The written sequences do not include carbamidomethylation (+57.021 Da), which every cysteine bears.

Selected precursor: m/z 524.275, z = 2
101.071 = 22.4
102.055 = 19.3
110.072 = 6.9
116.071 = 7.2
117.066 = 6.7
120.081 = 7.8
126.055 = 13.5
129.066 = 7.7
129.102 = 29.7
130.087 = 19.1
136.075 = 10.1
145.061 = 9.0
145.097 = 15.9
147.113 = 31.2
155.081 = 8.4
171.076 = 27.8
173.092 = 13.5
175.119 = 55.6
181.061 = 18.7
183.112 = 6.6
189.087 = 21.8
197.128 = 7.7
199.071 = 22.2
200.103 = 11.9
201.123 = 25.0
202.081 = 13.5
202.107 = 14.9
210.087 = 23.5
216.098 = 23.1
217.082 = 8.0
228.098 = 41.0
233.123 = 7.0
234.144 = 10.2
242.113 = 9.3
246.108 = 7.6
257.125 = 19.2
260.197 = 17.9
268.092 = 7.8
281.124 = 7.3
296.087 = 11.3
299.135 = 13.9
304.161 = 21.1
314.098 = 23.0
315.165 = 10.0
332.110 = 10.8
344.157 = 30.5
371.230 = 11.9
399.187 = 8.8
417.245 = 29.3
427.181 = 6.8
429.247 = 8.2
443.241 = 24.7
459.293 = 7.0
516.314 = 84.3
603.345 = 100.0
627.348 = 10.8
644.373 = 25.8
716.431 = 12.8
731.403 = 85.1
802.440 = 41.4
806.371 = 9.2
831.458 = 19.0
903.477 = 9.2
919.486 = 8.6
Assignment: GSTASQVLQ[Deamidated]R
Assignment confidence: 99%
PTMs: deamidation on Q9 | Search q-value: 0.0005 | Species: Mus musculus | Precursor neutral mass: 1046.535 Da | Residues whose order the peaks leave open: G1-S2
Fragment ions:
  175.119 y1
  304.161 y2
  417.245 y3
  516.314 y4
  644.373 y5
  731.403 y6
  802.440 y7
  145.061 b2
  246.108 b3
  627.348 y5-NH3
  443.241 y8-H2O++
  228.098 b3-H2O
  299.135 b4-H2O
  117.066 a2
  315.165 int SQV
  101.071 Imm-Q

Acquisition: Species: Mus musculus. The sample: genotype: wild type; material: bladder; extract: integral membrane fraction (carbonate-extracted); time: adult. Proteolysis: trypsin.